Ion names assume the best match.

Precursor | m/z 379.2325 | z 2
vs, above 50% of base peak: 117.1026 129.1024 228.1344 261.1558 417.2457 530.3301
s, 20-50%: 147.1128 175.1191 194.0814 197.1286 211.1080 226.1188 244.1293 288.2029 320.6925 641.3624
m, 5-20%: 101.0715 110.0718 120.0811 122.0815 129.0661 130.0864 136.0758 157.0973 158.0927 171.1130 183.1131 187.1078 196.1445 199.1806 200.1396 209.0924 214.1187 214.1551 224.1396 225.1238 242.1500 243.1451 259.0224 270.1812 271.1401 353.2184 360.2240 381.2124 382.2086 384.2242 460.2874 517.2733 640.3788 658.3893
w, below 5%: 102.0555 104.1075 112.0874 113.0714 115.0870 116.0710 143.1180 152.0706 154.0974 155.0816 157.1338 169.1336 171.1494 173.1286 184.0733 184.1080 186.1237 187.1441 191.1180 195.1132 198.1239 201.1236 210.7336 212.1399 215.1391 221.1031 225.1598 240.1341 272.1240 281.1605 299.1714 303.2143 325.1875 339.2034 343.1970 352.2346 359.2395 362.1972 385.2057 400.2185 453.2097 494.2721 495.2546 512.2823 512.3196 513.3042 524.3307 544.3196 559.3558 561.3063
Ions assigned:
261.1558 y2
129.1024 y1-H2O
417.2457 y4
530.3301 y5
228.1344 b2
211.1080 b2-NH3
641.3624 y6-NH3
244.1293 y2-NH3
147.1128 y1
130.0864 y1-NH3
360.2240 y3
243.1451 y2-H2O
271.1401 GVN internal
157.0973 GV internal
270.1812 IGV internal
171.1130 IG internal
658.3893 y6
214.1551 QI-CO internal
384.2242 IGVN internal
200.1396 a2
101.0715 imm(Q)
214.1187 VN internal
381.2124 b4-NH3
242.1500 QI internal
400.2185 y4-NH3
143.1180 IG-CO internal
513.3042 y5-NH3
343.1970 y3-NH3
186.1237 VN-CO internal
Possible peptides: {"VQIGVNK": "near certain, 99%"}
Modifications: none
Formula: C33H60N10O10
Bond coverage: 6 of 6
Precursor neutral mass: 756.450 Da
Likely interfering peptide: QAVTALR [z=2] - y1 175.1191, y2 288.2029, b3 299.1714, y3 359.2395, y4 460.2874, y5 559.3558

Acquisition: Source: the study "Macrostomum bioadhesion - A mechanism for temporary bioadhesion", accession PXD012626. The analysed material came from Macrostomum lignano. Sample conditions: strain: DV1. Enzyme used for proteolysis: trypsin. Precursors were fragmented using HCD; instrument: Q Exactive.